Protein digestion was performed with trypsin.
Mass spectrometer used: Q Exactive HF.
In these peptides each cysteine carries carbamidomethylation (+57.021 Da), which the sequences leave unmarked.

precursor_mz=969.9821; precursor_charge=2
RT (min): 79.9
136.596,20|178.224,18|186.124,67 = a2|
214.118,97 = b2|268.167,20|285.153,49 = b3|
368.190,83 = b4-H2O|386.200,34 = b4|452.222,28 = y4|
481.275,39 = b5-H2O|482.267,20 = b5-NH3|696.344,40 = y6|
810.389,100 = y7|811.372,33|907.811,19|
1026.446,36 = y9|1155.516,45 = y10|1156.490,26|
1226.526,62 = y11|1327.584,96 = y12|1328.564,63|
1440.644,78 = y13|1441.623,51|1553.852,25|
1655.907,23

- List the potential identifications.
  NVATILTAETDNPFGYGR - 99%

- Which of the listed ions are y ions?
  y4, y6, y7, y9, y10, y11, y12 and y13.

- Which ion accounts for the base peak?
  m/z 810.389 corresponds to y7, i.e. the last 7 residues (NPFGYGR), charge 1+.

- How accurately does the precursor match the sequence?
  A theoretical m/z of 969.9814 puts the error at +0.7 ppm.